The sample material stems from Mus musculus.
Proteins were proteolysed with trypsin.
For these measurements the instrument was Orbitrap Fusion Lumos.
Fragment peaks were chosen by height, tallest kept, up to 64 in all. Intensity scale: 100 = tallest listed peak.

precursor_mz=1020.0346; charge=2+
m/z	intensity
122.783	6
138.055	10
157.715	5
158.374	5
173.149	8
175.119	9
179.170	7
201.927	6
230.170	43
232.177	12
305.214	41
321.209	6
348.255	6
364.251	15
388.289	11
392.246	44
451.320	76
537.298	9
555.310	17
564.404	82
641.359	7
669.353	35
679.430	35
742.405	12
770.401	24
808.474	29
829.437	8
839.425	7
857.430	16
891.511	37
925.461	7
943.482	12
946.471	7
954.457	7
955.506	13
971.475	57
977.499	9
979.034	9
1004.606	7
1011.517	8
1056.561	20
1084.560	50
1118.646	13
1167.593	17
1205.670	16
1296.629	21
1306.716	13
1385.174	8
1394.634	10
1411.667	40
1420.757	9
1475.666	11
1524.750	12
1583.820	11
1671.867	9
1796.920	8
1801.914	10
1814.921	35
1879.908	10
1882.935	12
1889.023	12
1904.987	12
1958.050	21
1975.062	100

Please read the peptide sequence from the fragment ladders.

Taking the precursor at m/z 1020.0346 with its charge of 2+, we get a neutral mass of 2038.055 Da.

Stepping through the y ions from the C-terminus, beginning from water plus a proton (19.018):
y1 451.320: +432.302 = K(+304.21)
y2 564.404: +113.084 = L/I
y3 679.430: +115.026 = D
y4 808.474: +129.044 = E
y5 955.506: +147.032 = M(+15.99)
Interval from the last y ion to the full peptide (MH+): 1083.56 = a gap (residues unknown)

b series from the N-terminal end, starting value H+ (1.007):
b1 392.246: +391.239 = S with the terminal +304.21
b2 555.310: +163.064 = Y
b3 669.353: +114.043 = N
b4 770.401: +101.048 = T
b5 857.430: +87.029 = S
b6 971.475: +114.045 = N
b7 1084.560: +113.085 = L/I
b? 1475.666: +391.106 = a gap (residues unknown)
Beyond the last b ion, up to the whole peptide (MH+, less water): 545.39 = maybe K(+304.21) + L/I; order not shown

Sequence matched: (tmtpro)-SYNTSNLM(ox)EDLK(tmtpro) (theoretical mass 2038.054 Da). The ladders do not distinguish L from I.

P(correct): 0.99
Peak annotations:
ion	m/z
cleaved tag	305.214
a1	364.251
b1	392.246
y1	451.320
b2-18	537.298
b2	555.310
y2	564.404
a3	641.359
b3	669.353
y3	679.430
a4	742.405
b4	770.401
y4	808.474
a5	829.437
b5-18	839.425
b5	857.430
y5-64	891.511
a6	943.482
b6-17	954.457
y5	955.506
b6	971.475
parent-17^2	1011.517
a7	1056.561
b7	1084.560
b8-64	1167.593
y8-64	1205.670
y9-64	1306.716
b10-64	1411.667
y10-64	1420.757
b10	1475.666
b11-64	1524.750
y11-64	1583.820